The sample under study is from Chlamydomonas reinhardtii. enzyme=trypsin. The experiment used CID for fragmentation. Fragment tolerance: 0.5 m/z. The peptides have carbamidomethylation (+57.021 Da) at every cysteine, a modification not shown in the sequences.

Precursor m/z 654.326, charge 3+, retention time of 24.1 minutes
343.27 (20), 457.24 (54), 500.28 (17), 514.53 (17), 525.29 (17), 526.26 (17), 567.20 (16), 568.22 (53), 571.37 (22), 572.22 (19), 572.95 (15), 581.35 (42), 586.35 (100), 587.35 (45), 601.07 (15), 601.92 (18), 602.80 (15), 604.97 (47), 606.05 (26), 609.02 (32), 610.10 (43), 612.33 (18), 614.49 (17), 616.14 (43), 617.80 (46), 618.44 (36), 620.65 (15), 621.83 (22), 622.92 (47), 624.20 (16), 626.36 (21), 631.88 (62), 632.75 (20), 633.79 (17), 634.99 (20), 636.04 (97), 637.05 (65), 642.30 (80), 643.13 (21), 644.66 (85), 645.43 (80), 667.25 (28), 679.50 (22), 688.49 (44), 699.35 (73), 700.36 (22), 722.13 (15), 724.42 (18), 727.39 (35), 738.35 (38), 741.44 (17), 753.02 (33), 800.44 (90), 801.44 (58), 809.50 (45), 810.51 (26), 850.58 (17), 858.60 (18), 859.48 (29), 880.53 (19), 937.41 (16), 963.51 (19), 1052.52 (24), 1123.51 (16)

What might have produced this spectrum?
DKKEPEPSSYTLENPAR - 0.99

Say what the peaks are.
343.27  y3
457.24  y4
586.35  y5
699.35  y6
800.44  y7
963.51  y8
526.26  y9^2+
617.80  y11^2+
859.48  y15^2+
616.14  y16^3+
727.39  b6
581.35  b10^2+
631.88  b11^2+
688.49  b12^2+
753.02  b13^2+
858.60  b15^2+
679.50  b12-18^2+
587.35  y5 isotope
700.36  y6 isotope
801.44  y7 isotope

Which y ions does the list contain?
y3, y4, y5, y6, y7, y8, y9, y11, y15 and y16.

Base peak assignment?
The peak at m/z 586.35 belongs to y5, i.e. the last 5 residues (ENPAR), charge 1+.

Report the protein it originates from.
26S proteasome non-ATPase regulatory subunit 1 homolog (CHLRE_17g727950v5, A0A2K3CQS9), residues 917 to 933.